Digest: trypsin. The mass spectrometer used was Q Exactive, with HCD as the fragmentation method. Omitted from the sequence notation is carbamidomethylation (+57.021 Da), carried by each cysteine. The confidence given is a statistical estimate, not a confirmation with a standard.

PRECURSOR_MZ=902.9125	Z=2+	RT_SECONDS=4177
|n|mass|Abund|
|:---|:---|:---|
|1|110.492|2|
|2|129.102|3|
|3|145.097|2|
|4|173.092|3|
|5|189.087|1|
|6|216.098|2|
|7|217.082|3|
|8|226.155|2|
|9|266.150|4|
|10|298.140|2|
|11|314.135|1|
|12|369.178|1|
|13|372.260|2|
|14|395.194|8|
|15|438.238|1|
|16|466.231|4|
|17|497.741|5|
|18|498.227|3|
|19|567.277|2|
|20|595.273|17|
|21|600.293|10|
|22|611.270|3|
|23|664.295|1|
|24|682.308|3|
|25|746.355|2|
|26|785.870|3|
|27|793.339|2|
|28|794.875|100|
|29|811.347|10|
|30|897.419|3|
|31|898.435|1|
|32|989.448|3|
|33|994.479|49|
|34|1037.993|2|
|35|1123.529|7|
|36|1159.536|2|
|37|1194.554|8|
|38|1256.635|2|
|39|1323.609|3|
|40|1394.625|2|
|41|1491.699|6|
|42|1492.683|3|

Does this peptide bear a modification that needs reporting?
The answer is no.

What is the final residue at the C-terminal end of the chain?
Arginine (R).

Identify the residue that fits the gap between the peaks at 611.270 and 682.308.
The gap comes to 71.038. The residue that fits is alanine (A), residue mass 71.037.

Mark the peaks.
y5: 600.293
y8 +PAE: 897.419
y9 +P: 994.479
y9^2: 497.741
y10 +E: 1123.529
y11 +A: 1194.554
y12 +E: 1323.609
y13 +A: 1394.625
y14 +P: 1491.699
y14^2: 746.355
y15^2 +P: 794.875
b2 +SE: 217.082
b3 +P: 314.135
b6 +PAE: 611.270
b7 +A: 682.308
b8 +E: 811.347
y15-H2O^2: 785.870
b7-H2O: 664.295
b8-H2O: 793.339
a2: 189.087
internal-PPA: 266.150
internal-PAE: 298.140
internal-PAEA: 369.178
internal-EPPA: 395.194
internal-PPAEA: 466.231
internal-PPAEAE: 595.273

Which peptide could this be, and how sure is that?
SEPPAEAEPPAEPCAPR
Chance of being right: 0.99

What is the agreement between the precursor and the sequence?
By calculation the m/z is 902.9122, which means an error of +0.4 ppm.

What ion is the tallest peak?
At m/z 794.875 the ion is y15^2, which denotes the last 15 residues (PPAEAEPPAEPCAPR), charge 2+.

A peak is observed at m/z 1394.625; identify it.
That peak, m/z 1394.625, is y13: the last 13 residues (AEAEPPAEPCAPR), charge 1+.

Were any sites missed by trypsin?
None.